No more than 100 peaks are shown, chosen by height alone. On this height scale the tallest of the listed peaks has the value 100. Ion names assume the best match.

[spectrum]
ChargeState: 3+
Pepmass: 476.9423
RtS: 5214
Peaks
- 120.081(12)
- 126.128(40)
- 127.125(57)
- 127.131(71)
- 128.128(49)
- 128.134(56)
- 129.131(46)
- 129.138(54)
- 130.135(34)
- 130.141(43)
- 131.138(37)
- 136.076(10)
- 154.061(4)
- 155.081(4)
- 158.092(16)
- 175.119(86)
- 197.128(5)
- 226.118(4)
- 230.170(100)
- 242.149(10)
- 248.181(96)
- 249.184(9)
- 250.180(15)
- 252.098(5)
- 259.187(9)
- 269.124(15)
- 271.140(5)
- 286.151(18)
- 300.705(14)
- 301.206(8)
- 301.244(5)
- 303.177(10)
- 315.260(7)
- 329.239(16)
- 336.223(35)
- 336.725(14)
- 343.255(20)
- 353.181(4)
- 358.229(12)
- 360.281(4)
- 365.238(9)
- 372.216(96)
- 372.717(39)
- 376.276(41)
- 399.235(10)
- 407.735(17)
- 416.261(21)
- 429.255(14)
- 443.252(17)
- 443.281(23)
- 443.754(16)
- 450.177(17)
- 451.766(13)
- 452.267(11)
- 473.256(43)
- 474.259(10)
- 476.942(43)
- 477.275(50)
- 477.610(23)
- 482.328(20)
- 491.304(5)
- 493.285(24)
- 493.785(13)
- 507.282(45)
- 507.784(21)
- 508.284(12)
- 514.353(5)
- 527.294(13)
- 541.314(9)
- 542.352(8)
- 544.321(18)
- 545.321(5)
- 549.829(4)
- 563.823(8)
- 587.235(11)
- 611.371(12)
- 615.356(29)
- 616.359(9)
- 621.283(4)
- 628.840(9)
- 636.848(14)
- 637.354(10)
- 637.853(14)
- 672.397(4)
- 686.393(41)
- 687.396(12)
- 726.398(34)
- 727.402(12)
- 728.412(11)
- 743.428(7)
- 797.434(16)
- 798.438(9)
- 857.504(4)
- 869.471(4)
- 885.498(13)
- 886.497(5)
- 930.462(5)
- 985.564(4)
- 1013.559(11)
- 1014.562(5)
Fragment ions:
126.128	reporter ion
127.125	reporter ion
127.131	reporter ion
128.128	reporter ion
128.134	reporter ion
129.131	reporter ion
129.138	reporter ion
130.135	reporter ion
130.141	reporter ion
131.138	reporter ion
158.092	y1-NH3
175.119	y1
230.170	whole tag
242.149	internal QL
250.180	b2 2+
271.140	internal AAQ
286.151	y2-NH3
303.177	y2
315.260	a1
343.255	b1
372.216	b4 2+
372.717	b4 2+ isotope
399.235	y3-NH3
407.735	b5 2+
416.261	y3
443.252	b6 2+
443.754	b6 2+ isotope
476.942	prec 3+
477.275	prec 3+ isotope
477.610	prec 3+ 2nd isotope
482.328	b2-NH3
507.282	b7 2+
507.784	b7 2+ isotope
508.284	b7 2+ 2nd isotope
527.294	y4-NH3
544.321	y4
545.321	y4 isotope
563.823	b8 2+
611.371	b3-NH3
615.356	y5
616.359	y5 isotope
686.393	y6
687.396	y6 isotope
726.398	b4-NH3
727.402	b4-NH3 isotope
743.428	b4
797.434	b5-NH3
798.438	b5-NH3 isotope
857.504	a6
885.498	b6
886.497	b6 isotope
930.462	y8
985.564	a7
1013.559	b7
1014.562	b7 isotope
Best match: (+229.16)-LREDAAQLQR, 99%
Modified residues: a TMT 6/10/11-plex tag on the N-terminus
Theoretical neutral mass: 1427.8048 Da
Precursor error: +0.2 ppm
Matched intensity: 70%
Cleavages seen: 8 of 9
Source protein: Exocyst complex component 3-like protein 2 (EXOC3L2, Q2M3D2)
Protein positions: 652-661
Species: Homo sapiens
Neutral mass: 1427.805 Da
Order not fixed by the main ion series: E3-D4
Looks chimeric with: (+229.16)-VNVEGIHC(+57.02)DR (3+), giving b2 443.281, y3 450.177, b3 542.352, y4 587.235, b5 728.412

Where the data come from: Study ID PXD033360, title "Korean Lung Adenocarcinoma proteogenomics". Sample source (organism): Homo sapiens. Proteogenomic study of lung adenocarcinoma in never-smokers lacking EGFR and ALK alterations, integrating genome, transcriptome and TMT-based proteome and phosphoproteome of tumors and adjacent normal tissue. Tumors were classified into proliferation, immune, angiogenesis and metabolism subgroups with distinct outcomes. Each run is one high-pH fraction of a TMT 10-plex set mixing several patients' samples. Sample details: material: lung tissue; clinical group: never-smoker lung adenocarcinoma without EGFR or ALK alteration; extract: tryptic peptides, high-pH reversed-phase fraction, global proteome; fraction: 6. Digest: trypsin. Precursors were fragmented using HCD; instrument: Q Exactive.